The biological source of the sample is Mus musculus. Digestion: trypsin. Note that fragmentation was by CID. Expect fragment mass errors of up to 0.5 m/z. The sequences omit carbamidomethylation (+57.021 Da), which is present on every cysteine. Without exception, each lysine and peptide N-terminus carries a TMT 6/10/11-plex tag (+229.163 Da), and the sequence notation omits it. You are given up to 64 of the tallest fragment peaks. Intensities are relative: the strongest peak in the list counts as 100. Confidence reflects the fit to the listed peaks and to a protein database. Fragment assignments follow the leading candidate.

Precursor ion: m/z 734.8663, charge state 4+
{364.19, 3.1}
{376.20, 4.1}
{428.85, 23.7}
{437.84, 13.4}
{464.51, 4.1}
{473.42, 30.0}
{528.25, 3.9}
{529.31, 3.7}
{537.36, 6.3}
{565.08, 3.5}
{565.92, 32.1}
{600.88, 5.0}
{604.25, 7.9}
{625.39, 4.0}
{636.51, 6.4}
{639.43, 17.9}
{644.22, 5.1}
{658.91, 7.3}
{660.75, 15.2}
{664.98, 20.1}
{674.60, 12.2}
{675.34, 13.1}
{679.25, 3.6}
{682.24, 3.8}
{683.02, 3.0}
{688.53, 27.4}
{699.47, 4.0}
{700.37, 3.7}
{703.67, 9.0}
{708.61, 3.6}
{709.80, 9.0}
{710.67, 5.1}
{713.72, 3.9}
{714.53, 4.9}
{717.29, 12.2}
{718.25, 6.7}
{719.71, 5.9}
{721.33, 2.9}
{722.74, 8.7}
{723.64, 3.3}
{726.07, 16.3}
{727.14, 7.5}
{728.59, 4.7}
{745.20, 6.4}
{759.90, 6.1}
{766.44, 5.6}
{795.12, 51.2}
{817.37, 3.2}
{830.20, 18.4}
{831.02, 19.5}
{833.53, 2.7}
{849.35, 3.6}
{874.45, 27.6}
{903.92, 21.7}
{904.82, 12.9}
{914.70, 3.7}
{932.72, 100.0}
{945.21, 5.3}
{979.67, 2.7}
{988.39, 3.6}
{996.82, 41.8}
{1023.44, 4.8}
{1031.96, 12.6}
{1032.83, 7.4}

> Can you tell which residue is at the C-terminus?
Arginine, R.

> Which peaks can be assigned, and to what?
709.80 (y12²⁺), 766.44 (y13²⁺), 795.12 (y14²⁺), 903.92 (y16²⁺), 932.72 (y17²⁺), 996.82 (y18²⁺), 664.98 (y18³⁺), 1031.96 (y19²⁺), 688.53 (y19³⁺), 644.22 (b4), 874.45 (b6), 437.84 (b6²⁺), 639.43 (b10²⁺), 703.67 (b12²⁺)

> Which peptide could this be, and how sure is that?
  AVEDTEAQGFAGLFAAYTDHPPPFR, 0.99

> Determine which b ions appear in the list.
b4, b6, b10 and b12.

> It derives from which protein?
Vacuolar protein sorting-associated protein 18 homolog (Vps18, Q8R307), residues 235 to 259.

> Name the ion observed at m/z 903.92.
m/z 903.92: y16²⁺, the last 16 residues (FAGLFAAYTDHPPPFR), charge 2+.

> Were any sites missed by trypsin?
There are none.